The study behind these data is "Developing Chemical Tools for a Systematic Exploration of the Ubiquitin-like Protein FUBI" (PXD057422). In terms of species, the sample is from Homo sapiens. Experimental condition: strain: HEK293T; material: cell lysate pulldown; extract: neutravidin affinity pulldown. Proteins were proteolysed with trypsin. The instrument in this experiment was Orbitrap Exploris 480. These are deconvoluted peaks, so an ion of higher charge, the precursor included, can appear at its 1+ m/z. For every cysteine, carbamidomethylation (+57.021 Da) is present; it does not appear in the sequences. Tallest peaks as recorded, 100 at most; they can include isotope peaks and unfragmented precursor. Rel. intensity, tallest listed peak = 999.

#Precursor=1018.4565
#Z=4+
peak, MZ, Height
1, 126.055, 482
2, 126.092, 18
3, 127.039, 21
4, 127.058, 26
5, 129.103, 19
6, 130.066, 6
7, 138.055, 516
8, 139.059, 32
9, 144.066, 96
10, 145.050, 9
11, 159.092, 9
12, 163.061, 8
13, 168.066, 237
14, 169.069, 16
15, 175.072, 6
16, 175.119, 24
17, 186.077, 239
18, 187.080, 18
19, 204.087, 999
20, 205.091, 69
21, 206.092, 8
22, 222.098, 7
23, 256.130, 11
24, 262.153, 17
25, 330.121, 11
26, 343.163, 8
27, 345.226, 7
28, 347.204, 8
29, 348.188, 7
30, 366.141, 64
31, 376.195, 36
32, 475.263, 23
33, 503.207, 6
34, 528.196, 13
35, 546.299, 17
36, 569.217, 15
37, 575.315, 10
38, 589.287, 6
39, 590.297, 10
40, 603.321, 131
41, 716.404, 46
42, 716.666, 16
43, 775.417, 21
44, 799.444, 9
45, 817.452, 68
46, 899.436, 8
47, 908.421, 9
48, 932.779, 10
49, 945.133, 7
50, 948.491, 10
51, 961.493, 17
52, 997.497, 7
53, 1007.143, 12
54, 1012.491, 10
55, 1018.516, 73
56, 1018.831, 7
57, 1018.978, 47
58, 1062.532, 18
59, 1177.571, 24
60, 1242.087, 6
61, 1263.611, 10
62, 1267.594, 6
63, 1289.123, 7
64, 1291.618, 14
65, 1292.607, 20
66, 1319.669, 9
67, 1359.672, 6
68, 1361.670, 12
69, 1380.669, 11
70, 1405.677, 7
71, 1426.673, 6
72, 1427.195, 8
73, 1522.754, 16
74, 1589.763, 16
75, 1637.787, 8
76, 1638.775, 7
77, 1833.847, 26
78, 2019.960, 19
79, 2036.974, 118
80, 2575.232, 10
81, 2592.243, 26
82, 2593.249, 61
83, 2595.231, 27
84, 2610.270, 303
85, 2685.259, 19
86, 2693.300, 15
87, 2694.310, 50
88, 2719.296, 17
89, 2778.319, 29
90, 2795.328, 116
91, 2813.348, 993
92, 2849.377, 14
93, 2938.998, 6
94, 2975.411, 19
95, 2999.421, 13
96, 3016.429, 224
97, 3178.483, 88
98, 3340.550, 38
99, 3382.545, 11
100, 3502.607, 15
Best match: KCSLTGKWTNDLGSN(+1444.53)M(+15.99)TIGAVNSR [probable]
Mods: an N-glycan of composition HexNAc4Hex3Fuc1 on N15 and oxidation on M16
Calculated monoisotopic mass: 4069.7978 Da
Share of listed intensity explained: 50%
Protein match: Avidin (AVD, P02701)
Location: 27-50
Taxon: Gallus gallus
Observed mass: 4069.797 Da
Order not shown by the fragments: K1-T5, G6-K7, N10-D11, L12-M16
What each peak is:
175.12 → y1
262.15 → y2
376.20 → y3
475.26 → y4
546.30 → y5
603.32 → y6
716.40 → y7
817.45 → y8
2036.97 → y19
590.30 → b5
775.42 → b7
961.49 → b8
1062.53 → b9
1291.62 → b11
1833.85 → y17-H2O
2019.96 → y19-NH3
1263.61 → a11
138.06 → HexNAc fragment
144.07 → HexNAc fragment
168.07 → HexNAc-2H2O
186.08 → HexNAc-H2O
204.09 → HexNAc
366.14 → HexHexNAc
528.20 → Hex2HexNAc
1589.76 → Y2+Fuc++
2975.41 → Y1+Fuc
3178.48 → Y2+Fuc
343.16 → int(NDL)
139.06 → HexNAc fragment 13C
169.07 → HexNAc-2H2O 13C
187.08 → HexNAc-H2O 13C
205.09 → HexNAc 13C
206.09 → HexNAc 13C2